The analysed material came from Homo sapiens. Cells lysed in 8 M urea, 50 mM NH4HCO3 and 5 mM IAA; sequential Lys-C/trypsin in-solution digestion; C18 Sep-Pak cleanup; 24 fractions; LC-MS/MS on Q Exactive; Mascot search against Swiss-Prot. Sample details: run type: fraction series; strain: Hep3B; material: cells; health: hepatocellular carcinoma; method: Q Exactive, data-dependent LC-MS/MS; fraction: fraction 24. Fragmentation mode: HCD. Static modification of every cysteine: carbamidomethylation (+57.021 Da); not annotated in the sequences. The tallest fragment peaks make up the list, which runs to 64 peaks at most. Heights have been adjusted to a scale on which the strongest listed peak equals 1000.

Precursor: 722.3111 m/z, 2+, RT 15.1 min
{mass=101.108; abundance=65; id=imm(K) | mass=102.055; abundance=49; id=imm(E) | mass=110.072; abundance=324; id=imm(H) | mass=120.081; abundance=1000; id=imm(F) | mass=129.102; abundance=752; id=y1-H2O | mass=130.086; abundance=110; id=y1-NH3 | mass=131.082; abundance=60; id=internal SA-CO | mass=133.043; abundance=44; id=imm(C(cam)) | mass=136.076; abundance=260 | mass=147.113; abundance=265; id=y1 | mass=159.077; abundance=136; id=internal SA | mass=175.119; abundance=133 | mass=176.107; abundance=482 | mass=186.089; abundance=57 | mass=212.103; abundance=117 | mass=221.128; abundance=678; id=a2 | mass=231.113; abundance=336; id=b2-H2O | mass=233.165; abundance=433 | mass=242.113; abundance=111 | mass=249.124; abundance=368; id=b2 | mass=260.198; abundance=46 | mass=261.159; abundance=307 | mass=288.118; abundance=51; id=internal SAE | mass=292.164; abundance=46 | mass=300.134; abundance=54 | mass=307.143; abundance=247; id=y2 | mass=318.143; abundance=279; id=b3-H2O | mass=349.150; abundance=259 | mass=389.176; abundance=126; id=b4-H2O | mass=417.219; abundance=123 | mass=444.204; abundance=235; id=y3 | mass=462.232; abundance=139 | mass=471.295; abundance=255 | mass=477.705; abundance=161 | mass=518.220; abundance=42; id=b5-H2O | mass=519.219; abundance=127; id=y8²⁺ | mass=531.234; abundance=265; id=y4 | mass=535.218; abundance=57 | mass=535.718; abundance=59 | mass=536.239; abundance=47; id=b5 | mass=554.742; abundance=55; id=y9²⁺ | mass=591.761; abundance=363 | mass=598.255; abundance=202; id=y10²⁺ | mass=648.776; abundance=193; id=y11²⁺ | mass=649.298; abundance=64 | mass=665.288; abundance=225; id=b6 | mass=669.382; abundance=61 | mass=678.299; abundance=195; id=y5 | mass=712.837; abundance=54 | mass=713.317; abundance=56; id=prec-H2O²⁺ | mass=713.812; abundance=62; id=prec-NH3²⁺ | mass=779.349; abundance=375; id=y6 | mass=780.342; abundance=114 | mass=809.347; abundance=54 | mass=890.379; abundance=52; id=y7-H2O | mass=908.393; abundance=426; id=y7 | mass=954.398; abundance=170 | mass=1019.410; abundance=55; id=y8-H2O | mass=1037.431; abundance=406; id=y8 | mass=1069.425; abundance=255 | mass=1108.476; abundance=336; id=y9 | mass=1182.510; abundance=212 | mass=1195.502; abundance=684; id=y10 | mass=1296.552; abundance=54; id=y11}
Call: FTSAEETFSHCK
Reliability: 99%
PTMs: only the fixed ones; Chemical formula: C62H90N16O22S; Precursor error: -4.1 ppm; Protein match: Protein arginine N-methyltransferase 3 (PRMT3, O60678); Position in protein: 57-68; Organism: Homo sapiens